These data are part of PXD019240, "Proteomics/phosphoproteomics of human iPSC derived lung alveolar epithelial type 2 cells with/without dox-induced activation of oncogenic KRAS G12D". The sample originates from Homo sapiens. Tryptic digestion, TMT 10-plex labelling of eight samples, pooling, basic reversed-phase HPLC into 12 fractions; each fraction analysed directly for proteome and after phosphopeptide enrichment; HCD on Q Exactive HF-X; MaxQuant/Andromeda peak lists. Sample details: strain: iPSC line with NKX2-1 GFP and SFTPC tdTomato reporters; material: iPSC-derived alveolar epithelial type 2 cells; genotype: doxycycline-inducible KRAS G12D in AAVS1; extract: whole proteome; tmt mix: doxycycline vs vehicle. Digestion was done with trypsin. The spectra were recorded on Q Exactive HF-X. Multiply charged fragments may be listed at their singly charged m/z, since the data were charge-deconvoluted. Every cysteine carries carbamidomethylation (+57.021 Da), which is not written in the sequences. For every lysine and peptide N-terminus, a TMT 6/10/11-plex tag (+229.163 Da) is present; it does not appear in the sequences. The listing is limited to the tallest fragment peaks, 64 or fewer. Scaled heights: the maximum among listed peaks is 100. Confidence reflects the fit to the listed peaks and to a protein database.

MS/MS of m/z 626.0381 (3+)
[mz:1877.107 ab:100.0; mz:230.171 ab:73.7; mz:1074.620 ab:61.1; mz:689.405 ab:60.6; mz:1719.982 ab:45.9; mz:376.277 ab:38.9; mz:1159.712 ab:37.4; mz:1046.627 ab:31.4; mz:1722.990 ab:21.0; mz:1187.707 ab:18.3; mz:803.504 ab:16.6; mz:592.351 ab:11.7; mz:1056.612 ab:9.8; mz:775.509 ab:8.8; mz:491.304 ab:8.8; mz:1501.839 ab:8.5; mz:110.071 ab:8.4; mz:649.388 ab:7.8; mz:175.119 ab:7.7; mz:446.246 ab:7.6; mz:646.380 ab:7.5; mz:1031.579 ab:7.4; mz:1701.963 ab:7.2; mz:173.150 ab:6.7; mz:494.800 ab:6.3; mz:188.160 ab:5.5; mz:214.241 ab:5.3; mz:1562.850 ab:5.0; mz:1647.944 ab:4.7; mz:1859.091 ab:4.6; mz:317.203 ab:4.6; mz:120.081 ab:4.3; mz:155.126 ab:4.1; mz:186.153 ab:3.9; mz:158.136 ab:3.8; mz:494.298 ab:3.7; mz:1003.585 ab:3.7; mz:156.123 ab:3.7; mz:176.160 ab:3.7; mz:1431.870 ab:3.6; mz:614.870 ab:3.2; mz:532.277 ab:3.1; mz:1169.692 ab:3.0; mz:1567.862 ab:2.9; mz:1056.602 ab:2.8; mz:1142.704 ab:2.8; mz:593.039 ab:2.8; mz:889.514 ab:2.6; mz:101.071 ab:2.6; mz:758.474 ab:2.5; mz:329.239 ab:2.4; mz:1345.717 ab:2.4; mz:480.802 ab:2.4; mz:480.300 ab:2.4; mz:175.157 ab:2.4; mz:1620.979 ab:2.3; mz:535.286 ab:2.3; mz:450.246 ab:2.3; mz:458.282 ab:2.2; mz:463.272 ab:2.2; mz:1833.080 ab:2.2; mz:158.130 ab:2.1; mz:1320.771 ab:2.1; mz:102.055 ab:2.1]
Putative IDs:
- SEKPSSIPTDK - very strong
Mods: only the fixed ones | Chemical formula: C74[13C]12H145N16[15N]3O26 | Calculated monoisotopic mass: 1875.0922 Da | Error: +0.2 ppm | Intensity explained: 54% | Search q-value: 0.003 | Species: Homo sapiens | Termini: one end was not made by the enzyme
Fragment ions:
376.277 y1
491.304 y2
592.351 y3
689.405 y4
889.514 y6
317.203 b1
446.246 b2
803.504 b3
494.298 b5++
1074.620 b6
1187.707 b7
1056.612 b6-H2O
1169.692 b7-H2O
775.509 a3
1046.627 a6
1159.712 a7
102.055 immonium E
230.171 whole tag